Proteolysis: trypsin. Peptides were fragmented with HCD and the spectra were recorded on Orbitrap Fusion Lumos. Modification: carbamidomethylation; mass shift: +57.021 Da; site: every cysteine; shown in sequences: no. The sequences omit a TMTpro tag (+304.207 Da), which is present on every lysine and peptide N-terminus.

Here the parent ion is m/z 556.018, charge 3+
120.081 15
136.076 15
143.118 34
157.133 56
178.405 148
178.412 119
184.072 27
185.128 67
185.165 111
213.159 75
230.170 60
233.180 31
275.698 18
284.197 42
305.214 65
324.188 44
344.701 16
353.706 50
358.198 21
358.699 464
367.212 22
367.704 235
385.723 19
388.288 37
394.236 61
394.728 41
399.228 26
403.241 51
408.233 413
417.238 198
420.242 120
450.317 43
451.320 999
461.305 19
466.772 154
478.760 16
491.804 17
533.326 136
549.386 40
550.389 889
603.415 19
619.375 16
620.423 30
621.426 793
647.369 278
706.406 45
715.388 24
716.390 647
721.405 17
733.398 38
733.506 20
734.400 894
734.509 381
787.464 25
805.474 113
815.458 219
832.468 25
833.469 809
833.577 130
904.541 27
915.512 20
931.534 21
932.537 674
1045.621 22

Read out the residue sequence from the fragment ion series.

The neutral mass calculated from the precursor m/z 556.018 and charge 3+ is 1665.032 Da.

Reading from the C-terminal end, the y series starts at water plus a proton (19.018):
y1 451.320: +432.302 = K(+304.21)
y2 550.389: +99.069 = V
y3 621.426: +71.037 = A
y4 734.509: +113.083 = L/I
y5 833.577: +99.068 = V
From the end of the y ladder to the whole peptide (MH+): 832.46 = residues not identified by this step

b ladder, read from the N-terminal end, beginning with a proton (1.007):
b1 420.242: +419.235 = D with the terminal +304.21
b2 533.326: +113.084 = L/I
b3 647.369: +114.043 = N
b4 734.400: +87.031 = S
b5 833.469: +99.069 = V
b6 932.537: +99.068 = V
b7 1045.621: +113.084 = L/I
MH+ less water exceeds the last b ion by 602.41, corresponding to residues not identified by this step

So the match is DLNSVVIAVK, and its mass works out to 1665.032 Da. The masses do not tell L from I, so that choice is not read from the ladders.

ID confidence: 99%
What each peak is: 451.320: y1; 550.389: y2; 275.698: y2²⁺; 621.426: y3; 734.509: y4; 833.577: y5; 420.242: b1; 533.326: b2; 647.369: b3; 734.400: b4; 833.469: b5; 932.537: b6; 1045.621: b7; 603.415: y3-H2O; 716.390: b4-H2O; 815.458: b5-H2O; 915.512: b6-NH3; 619.375: a3; 706.406: a4; 805.474: a5; 904.541: a6; 157.133: internal IA-CO; 185.128: internal IA; 185.165: internal VI-CO; 213.159: internal VI; 284.197: internal VIA; 305.214: cleaved tag